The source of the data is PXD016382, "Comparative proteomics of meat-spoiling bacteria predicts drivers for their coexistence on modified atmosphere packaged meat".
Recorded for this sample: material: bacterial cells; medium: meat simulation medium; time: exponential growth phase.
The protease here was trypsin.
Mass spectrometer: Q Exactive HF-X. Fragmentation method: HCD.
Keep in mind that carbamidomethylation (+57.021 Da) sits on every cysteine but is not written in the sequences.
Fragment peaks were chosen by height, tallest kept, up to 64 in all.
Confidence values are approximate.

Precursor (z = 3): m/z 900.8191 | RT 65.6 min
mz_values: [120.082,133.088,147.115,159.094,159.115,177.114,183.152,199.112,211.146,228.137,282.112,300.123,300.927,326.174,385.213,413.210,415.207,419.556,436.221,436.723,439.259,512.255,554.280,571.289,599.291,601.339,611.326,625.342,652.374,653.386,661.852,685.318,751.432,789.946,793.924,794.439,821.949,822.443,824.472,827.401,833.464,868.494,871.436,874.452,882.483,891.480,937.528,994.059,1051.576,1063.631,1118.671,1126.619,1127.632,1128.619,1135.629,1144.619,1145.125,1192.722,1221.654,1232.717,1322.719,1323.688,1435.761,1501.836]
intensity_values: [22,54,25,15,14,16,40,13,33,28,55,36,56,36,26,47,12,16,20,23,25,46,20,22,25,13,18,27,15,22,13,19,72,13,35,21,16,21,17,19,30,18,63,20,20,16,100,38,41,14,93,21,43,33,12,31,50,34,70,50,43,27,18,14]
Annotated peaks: 147.115 is y1 | 874.452 is y8 | 1221.654 is y11 | 611.326 is y11(2+) | 1322.719 is y12 | 661.852 is y12(2+) | 1435.761 is y13 | 824.472 is y15(2+) | 937.528 is y17(2+) | 994.059 is y18(2+) | 1051.576 is y19(2+) | 1144.619 is y20(2+) | 833.464 is y22(3+) | 300.123 is b3 | 413.210 is b4 | 599.291 is b5 | 827.401 is b7 | 385.213 is y7-H2O(2+) | 554.280 is y10-NH3(2+) | 1135.629 is y20-H2O(2+) | 282.112 is b3-H2O | 228.137 is internal GVA | 326.174 is internal DLP | 439.259 is internal LPEV | 512.255 is internal PLWD | 625.342 is internal PLWDL | 120.082 is imm(F) | 159.094 is imm(W) | 1145.125 is y20(2+) iso1
Best hit: DSPLWDLPEVLITPHISGVAEHFK
Probability correct: 0.90
PTMs: none
Calculated mass: 2699.3959 Da
Error: +14.6 ppm
Bond coverage: 12 of 23
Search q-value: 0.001
Species: Carnobacterium maltaromaticum
Observed mass: 2699.435 Da
Residues the ladder does not order: D1-S2, P8-E9, V10-L11, P14-I16, S17-F23